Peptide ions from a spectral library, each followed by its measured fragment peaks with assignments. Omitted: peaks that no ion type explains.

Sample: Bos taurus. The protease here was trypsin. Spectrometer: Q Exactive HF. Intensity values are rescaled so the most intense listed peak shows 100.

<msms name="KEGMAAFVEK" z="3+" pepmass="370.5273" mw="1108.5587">
<masses>664.369 593.327 588.280 560.285 522.291 517.243 499.233 489.248 446.207 428.193 375.223 331.141 318.180 318.111 315.167 300.099 276.155 261.649 258.145 247.144 241.117 240.133 230.149 229.117 219.149 219.112 201.122 191.118 188.115 147.113 143.081 130.086 129.102 120.081 115.086 104.053 102.055 84.081 84.044</masses>
<heights>5 17 15 3 49 43 6 6 23 4 43 3 5 4 6 5 37 11 50 12 4 15 2 8 21 8 6 13 6 40 3 17 32 100 4 6 2 61 2</heights>
<ann>"y(6)" "y(5)" "b(6)" "a(6)" "y(4)" "b(5)" "b(5)-H2O" "a(5)" "b(4)" "b(4)-H2O" "y(3)" "int. GMAA" "int. AFV" "int. EGM" "b(3)" "int. EGM-H2O" "y(2)" "y(4)++" "b(2)" "int. FV" "b(2)-NH3" "b(2)-H2O" "a(2)" "int. VE" "int. FV-CO" "int. AF" "int. VE-CO" "int. AF-CO" "y(3)++" "y(1)" "int. AA" "y(1)-NH3" "y(1)-H2O" "immonium F" "int. AA-CO" "immonium M" "immonium E" "immonium K-NH3" "immonium E-H2O"</ann>
</msms>
Reliability: 99%

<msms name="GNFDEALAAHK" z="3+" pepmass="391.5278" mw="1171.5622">
<masses>854.433 739.409 721.401 610.365 549.767 539.333 501.258 463.183 427.721 426.246 417.141 408.236 370.209 361.204 355.208 337.197 316.114 305.689 302.114 284.171 280.140 266.162 213.627 172.072 155.045 147.113 144.077 130.086 129.102 120.081 110.071 102.055 86.097 84.081 84.045</masses>
<heights>4 6 2 11 2 14 3 2 6 25 2 2 2 12 10 2 5 2 3 11 6 6 3 16 15 17 2 7 15 30 7 12 100 8 10</heights>
<ann>"y(8)" "y(7)" "y(7)-H2O" "y(6)" "y(10)-NH3++" "y(5)" "y(9)++" "int. FDEA" "y(8)++" "y(4)" "b(4)-NH3" "y(4)-H2O" "y(7)++" "y(7)-H2O++" "y(3)" "y(3)-H2O" "int. DEA" "y(6)++" "b(3)-NH3" "y(2)" "int. AAH" "y(2)-H2O" "y(4)++" "b(2)" "b(2)-NH3" "y(1)" "a(2)" "y(1)-NH3" "y(1)-H2O" "immonium F" "immonium H" "immonium E" "immonium L/I" "immonium K-NH3" "immonium E-H2O"</ann>
</msms>
Reliability: 99%

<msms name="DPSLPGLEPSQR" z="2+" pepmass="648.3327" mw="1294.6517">
<masses>883.463 786.408 729.385 616.307 599.272 487.262 442.236 413.203 395.195 385.210 300.117 282.109 243.133 215.140 213.087 201.124 195.076 185.092 175.119 173.128 155.081 102.055 101.071</masses>
<heights>100 8 5 5 32 19 16 5 14 5 26 53 5 4 14 5 6 7 10 8 5 7 9</heights>
<ann>"y(8)" "y(7)" "y(6)" "y(5)" "y(5)-NH3" "y(4)" "y(8)++" "b(4)" "b(4)-H2O" "a(4)" "b(3)" "b(3)-H2O" "int. LE" "int. LE-CO" "b(2)" "int. SL" "b(2)-H2O" "a(2)" "y(1)" "int. SL-CO" "int. PG" "immonium E" "immonium Q"</ann>
</msms>
Reliability: 99%